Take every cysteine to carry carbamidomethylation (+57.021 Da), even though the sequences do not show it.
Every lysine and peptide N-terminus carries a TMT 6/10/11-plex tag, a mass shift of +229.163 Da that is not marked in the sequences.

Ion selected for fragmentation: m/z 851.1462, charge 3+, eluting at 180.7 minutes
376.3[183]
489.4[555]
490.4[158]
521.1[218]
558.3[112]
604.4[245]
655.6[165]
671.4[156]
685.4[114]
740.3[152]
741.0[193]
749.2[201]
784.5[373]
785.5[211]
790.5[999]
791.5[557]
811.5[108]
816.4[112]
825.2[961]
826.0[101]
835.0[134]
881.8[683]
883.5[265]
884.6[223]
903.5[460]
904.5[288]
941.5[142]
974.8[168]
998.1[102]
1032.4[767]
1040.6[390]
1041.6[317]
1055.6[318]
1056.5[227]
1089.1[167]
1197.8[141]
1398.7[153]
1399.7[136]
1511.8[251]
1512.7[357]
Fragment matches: 376.3 = y1 | 489.4 = y2 | 490.4 = y2 isotope | 521.1 = y6++ | 558.3 = b3 | 604.4 = y3 | 655.6 = b11-H2O++ | 671.4 = b4 | 749.2 = y11++ | 784.5 = b5 | 785.5 = b5 isotope | 790.5 = y4 | 791.5 = y4 isotope | 816.4 = b14-NH3++ or b14-H2O++ | 825.2 = b14++ | 835.0 = y13++ | 881.8 = b15++ | 883.5 = b6 | 903.5 = y5 | 904.5 = y5 isotope | 941.5 = y15++ | 974.8 = b16++ | 1032.4 = b17++ | 1040.6 = y6 | 1041.6 = y6 isotope | 1055.6 = b8 | 1056.5 = b8 isotope | 1398.7 = b12 | 1399.7 = b12 isotope | 1511.8 = b13
Rank 1: QAELIVGDQSGAIHIWDLK [firm]
Formula: C110[13C]8H189N27[15N]2O33 | Calculated mass: 2550.4212 Da | Precursor error: -1.7 ppm | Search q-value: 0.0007 | Protein: Target of rapamycin complex subunit LST8 (MLST8, Q9BVC4) | Protein positions: 140-158 | Cleavage: one end was not made by the enzyme

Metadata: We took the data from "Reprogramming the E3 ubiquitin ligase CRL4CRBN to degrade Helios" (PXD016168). The sample comes from Homo sapiens. The sample: run type: fraction series; strain: Jurkat; material: cells; health: T-cell acute lymphoblastic leukemia cell line; time: 4 hours; tmt channels: vehicle (DMSO) x3, ALV1 1 µM, ALV2 1 µM; fraction: 5. Digested with trypsin. Fragment spectra were generated by CID and measured on Orbitrap Fusion Lumos. Fragment masses are of low resolution, good to about 0.5 m/z.